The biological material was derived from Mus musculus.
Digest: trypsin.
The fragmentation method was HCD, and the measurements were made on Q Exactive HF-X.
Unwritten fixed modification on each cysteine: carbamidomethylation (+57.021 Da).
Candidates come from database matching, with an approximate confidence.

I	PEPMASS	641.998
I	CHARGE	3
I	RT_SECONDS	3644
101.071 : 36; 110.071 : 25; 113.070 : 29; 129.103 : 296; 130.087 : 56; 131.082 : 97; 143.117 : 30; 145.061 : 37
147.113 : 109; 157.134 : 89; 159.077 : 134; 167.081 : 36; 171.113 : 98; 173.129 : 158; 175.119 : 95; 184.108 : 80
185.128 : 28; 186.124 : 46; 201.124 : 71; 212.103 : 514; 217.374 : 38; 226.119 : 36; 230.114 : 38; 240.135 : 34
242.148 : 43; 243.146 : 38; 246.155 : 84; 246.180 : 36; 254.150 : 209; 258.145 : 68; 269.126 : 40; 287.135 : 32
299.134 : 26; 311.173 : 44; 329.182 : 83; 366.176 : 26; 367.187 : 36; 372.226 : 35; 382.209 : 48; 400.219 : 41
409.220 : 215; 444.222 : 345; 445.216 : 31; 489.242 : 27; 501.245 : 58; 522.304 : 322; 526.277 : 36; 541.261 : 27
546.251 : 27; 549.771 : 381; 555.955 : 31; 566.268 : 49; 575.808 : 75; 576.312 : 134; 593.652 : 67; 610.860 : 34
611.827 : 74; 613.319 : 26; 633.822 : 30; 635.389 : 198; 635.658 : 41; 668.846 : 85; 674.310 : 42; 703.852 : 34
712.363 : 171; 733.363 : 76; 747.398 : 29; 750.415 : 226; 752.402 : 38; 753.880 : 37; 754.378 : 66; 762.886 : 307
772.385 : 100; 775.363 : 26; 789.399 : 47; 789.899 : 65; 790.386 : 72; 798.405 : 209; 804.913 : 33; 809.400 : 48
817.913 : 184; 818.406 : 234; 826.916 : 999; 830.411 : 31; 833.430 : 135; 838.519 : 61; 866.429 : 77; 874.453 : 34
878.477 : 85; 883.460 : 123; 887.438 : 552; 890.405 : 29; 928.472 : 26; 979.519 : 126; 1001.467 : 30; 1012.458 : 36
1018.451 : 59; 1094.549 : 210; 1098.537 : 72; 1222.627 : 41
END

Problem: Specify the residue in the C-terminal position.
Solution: Arginine [R].

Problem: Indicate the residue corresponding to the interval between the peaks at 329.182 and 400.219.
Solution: The residue matching the gap of 71.037 is alanine (A), residue mass 71.037.

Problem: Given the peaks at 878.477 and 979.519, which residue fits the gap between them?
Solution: The peaks are 101.042 apart, matching threonine (T) with residue mass 101.048.

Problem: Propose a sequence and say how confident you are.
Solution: ASIGATSNKDTQDILYAR, probability 99%

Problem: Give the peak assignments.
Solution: imm Q (101.071) | a2 (131.082) | internal IG-CO (143.117) | b2 (159.077) | internal IG (171.113) | internal SI-CO (173.129) | y1 (175.119) | internal SI (201.124) | internal TQ-H2O (212.103) | internal TQ (230.114) | internal SIG-H2O (240.135) | internal IGA (242.148) | internal NK (243.146) | y2 (246.155) | b3-H2O (254.150) | internal SIG (258.145) | b4-H2O (311.173) | b4 (329.182) | a5 (372.226) | b5-H2O (382.209) | b5 (400.219) | y3 (409.220) | y4 (522.304) | y10(2+) (611.827) | y5 (635.389) | y11(2+) (668.846) | y12-NH3(2+) (703.852) | y12(2+) (712.363) | y6 (750.415) | y13-H2O(2+) (753.880) | y13-NH3(2+) (754.378) | y13(2+) (762.886) | y14-H2O(2+) (789.399) | y14-NH3(2+) (789.899) | y14(2+) (798.405) | y15-H2O(2+) (817.913) | y15-NH3(2+) (818.406) | y15(2+) (826.916) | b17-H2O(2+) (866.429) | y16-H2O(2+) (874.453) | y7 (878.477) | y16(2+) (883.460) | y8 (979.519) | y9 (1094.549)
Likely co-fragmented peptide: AIPNPGPFANER [z=2] - b2 (185.128) | y4 (489.242) | y6 (733.363) | y7 (790.386) | y8 (887.438) | y10 (1098.537)